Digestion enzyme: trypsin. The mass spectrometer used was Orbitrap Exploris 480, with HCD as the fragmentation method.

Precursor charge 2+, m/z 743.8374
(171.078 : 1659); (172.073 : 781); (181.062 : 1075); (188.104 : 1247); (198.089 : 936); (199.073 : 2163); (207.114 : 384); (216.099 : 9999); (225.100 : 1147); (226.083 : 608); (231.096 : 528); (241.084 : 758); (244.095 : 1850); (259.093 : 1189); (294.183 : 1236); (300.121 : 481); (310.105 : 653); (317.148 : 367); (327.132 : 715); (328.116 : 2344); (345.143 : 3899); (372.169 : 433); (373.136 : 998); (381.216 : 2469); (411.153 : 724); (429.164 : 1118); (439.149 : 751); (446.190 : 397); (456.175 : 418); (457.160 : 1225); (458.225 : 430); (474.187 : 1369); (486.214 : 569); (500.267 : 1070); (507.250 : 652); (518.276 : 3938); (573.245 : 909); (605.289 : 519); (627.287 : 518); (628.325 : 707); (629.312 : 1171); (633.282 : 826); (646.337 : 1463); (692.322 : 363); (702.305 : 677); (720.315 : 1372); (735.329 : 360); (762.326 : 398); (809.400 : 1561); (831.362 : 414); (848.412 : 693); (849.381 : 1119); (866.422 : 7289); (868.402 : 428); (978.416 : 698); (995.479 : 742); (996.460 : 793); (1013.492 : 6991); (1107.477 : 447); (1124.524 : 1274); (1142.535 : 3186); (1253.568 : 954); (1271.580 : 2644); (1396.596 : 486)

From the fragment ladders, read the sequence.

In neutral form, the 2+ precursor at m/z 743.8374 has a mass of 1485.660 Da.

y ions, from the C-terminus, starting at water plus a proton (19.018):
y2 294.183: +275.165 = a gap that could be F + K
y3 381.216: +87.033 = S
y4 518.276: +137.060 = H
y5 646.337: +128.061 = Q
y6 809.400: +163.063 = Y
y7 866.422: +57.022 = G
y8 1013.492: +147.070 = F
y9 1142.535: +129.043 = E
y10 1271.580: +129.045 = E
Final y -> MH+: 215.09 = a gap that could be N + T, or Q + S

The b ions, taken from the N-terminus, build up from a proton (1.007):
b2 216.099: +215.092 = a gap that could be N + T, or Q + S
b3 345.143: +129.044 = E
b4 474.187: +129.044 = E

That gives <gap 215.092>EEFGYQHS<gap 275.165>; these steps do not settle the rest.

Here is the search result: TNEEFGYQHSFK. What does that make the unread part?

The gap of 215.092 is TN, calculated 215.091.
The gap of 275.165 is FK, calculated 275.163.
Its calculated mass is 1485.652 Da, and the precursor gives 1485.660.

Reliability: high, 99%
Fragment annotation:
* 188.104 = a2
* 198.089 = b2-H2O
* 199.073 = b2-NH3
* 216.099 = b2
* 225.100 = internal-HS
* 226.083 = internal-NE-H2O
* 241.084 = internal-EE-H2O
* 244.095 = internal-NE
* 259.093 = internal-EE
* 294.183 = y2
* 317.148 = a3
* 327.132 = b3-H2O
* 328.116 = b3-NH3
* 345.143 = b3
* 372.169 = internal-HSF
* 373.136 = internal-NEE
* 381.216 = y3
* 446.190 = a4
* 456.175 = b4-H2O
* 457.160 = b4-NH3
* 474.187 = b4
* 486.214 = internal-GYQH
* 500.267 = y4-H2O
* 507.250 = y8 2+
* 518.276 = y4
* 627.287 = y10-H2O 2+
* 628.325 = y5-H2O
* 629.312 = y5-NH3
* 646.337 = y5
* 735.329 = parent-NH3 2+
* 809.400 = y6
* 848.412 = y7-H2O
* 866.422 = y7
* 995.479 = y8-H2O
* 996.460 = y8-NH3
* 1013.492 = y8
* 1124.524 = y9-H2O
* 1142.535 = y9
* 1253.568 = y10-H2O
* 1271.580 = y10